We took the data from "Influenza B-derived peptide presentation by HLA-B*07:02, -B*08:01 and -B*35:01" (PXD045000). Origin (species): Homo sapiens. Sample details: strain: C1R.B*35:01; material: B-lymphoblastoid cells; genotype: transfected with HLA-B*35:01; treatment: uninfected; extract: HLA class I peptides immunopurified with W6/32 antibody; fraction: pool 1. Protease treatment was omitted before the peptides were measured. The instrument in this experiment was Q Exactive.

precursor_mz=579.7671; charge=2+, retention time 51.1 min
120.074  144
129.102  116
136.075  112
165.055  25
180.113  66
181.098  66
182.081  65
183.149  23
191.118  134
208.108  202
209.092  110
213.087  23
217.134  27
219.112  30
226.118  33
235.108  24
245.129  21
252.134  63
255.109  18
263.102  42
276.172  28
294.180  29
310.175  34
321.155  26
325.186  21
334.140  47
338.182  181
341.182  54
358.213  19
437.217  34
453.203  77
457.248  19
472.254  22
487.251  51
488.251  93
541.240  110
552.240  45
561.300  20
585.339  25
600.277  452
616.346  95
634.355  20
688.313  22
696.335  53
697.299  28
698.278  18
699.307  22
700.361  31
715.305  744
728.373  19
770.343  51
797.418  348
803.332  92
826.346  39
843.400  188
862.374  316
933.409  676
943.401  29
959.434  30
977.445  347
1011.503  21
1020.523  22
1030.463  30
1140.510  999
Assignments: 182.081 y1, 338.182 y2, 600.277 y4, 715.305 y5, 862.374 y6, 933.409 y7, 1030.463 y8, 226.118 b2, 977.445 b8, 321.155 y2-NH3, 697.299 y5-H2O, 698.278 y5-NH3, 208.108 b2-H2O, 209.092 b2-NH3, 541.240 b5-H2O, 688.313 b6-H2O, 803.332 b7-H2O, 959.434 b8-H2O, 191.118 internal AF-CO, 219.112 internal AF, 235.108 internal FD-CO, 263.102 internal FD, 334.140 internal AFD, 136.075 Imm-Y
Interpretation: QPAFDFDRY
Assignment confidence: 99%
Alternative assignments: none close
PTMs: none
Theoretical neutral mass: 1157.5142 Da
Intensity explained: 56%
Bond coverage: 7 of 8
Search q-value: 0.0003
Source protein: Zinc finger C3HC-type protein 1 (ZC3HC1, Q86WB0)
Location: 129-137
Taxon: Homo sapiens
Observed mass: 1157.520 Da
Order not shown by the fragments: F6-D7